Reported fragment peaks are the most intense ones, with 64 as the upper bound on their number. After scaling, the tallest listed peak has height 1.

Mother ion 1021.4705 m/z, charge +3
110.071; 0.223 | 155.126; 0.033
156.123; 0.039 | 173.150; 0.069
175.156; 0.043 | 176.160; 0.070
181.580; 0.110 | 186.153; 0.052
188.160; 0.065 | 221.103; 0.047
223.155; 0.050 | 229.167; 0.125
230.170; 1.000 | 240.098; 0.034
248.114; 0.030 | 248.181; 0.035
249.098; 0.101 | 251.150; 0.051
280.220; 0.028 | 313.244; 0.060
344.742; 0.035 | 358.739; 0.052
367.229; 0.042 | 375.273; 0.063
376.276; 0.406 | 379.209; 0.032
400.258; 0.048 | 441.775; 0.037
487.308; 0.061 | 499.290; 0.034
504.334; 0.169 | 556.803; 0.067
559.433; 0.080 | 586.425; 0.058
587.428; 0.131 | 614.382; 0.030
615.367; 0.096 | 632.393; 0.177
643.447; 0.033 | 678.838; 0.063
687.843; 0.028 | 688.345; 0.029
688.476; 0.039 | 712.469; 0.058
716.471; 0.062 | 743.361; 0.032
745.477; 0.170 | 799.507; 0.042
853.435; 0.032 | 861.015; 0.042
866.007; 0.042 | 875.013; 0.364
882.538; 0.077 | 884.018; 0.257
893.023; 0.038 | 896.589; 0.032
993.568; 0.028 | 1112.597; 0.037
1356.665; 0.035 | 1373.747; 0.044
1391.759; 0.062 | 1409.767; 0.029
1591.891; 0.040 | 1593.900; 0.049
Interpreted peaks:
230.170,whole tag
376.276,y1
110.071,imm(H)
632.393,y3
745.477,y4
504.334,y2
587.428,b1
615.367,y3-NH3
559.433,a1
882.538,y5
716.471,b2
487.308,y2-NH3
358.739,b2^2
400.258,b3-H3PO4^2
799.507,b3-H3PO4
688.476,a2
441.775,y5^2
379.209,QHL internal
614.382,y3-H2O
993.568,y6-NH3
First choice: (tmt)-K(tmt)ET(ph)T(ph)DDEDEQQDQHLQQK(tmt)
Probability correct: 90%
Modified residues: a TMT 6/10/11-plex tag on the N-terminus, a TMT 6/10/11-plex tag on K1, phosphorylation on T3, phosphorylation on T4 and a TMT 6/10/11-plex tag on K18
Chemical formula: C112[13C]12H201N30[15N]3O52P2
Explained intensity: 52%
Backbone bonds with an ion: 7 of 17
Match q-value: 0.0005
Protein match: Zinc finger protein, putative (PF3D7_1008100, Q8IJW2)
Residues: 1583-1600
Measured neutral mass: 3061.390 Da
Order not fixed by the main ion series: T3-Q13

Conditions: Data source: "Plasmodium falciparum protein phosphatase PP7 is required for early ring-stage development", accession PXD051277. organism=Plasmodium falciparum 3D7. Experimental condition: strain: 3D7 DiCre PP7-HA:loxP; material: schizonts (saponin-lysed parasite pellet); medium: RPMI 1640 with Albumax II in human erythrocytes; extract: SMOAC phosphopeptide enrichment, basic reversed-phase fractionation; tmt channels: vehicle (DMSO) vs rapamycin-induced PP7 disruption, 5 each; fraction: fraction 4. The digestion used trypsin. Which instrument and fragmentation? Orbitrap Eclipse and HCD.